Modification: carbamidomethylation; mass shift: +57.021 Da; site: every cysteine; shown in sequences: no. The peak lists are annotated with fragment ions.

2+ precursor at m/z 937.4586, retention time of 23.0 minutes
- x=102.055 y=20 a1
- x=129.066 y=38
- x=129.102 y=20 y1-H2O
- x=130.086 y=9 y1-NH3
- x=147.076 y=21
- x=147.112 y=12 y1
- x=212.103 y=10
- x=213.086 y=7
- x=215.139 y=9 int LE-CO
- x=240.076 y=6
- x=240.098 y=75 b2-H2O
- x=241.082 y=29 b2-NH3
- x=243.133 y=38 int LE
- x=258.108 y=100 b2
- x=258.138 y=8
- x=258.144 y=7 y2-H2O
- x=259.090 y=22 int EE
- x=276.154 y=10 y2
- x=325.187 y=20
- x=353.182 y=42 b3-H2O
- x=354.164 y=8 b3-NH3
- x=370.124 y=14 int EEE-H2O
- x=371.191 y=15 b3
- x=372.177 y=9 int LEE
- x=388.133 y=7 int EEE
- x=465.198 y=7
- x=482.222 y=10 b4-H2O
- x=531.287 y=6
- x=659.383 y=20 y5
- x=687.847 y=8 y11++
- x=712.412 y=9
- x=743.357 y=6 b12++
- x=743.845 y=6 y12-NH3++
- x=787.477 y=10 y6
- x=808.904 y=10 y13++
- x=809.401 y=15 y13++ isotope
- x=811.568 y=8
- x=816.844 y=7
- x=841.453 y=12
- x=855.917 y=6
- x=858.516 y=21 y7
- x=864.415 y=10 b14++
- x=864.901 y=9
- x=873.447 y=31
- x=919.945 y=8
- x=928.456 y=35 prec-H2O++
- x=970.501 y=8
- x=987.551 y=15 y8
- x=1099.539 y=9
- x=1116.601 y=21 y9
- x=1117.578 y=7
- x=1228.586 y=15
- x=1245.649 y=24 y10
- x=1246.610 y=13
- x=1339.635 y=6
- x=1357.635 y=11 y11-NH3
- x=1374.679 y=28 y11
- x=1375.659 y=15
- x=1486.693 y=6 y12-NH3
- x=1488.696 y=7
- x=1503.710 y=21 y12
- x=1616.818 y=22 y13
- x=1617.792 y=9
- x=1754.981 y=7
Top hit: EQLEEEEEAKRNLEK, 99%
Calculated monoisotopic mass: 1872.9065 Da; Mass error: -2.1 ppm; Matched intensity: 71%; Backbone bonds with an ion: 12 of 14; From protein: Myosin-9 (Myh9, Q8VDD5); Location: 1343-1357; Species: Mus musculus

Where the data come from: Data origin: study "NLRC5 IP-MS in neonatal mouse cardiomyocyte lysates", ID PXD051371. Taxonomy: Mus musculus. Enzyme: trypsin. Fragmentation: HCD; instrument: Q Exactive HF.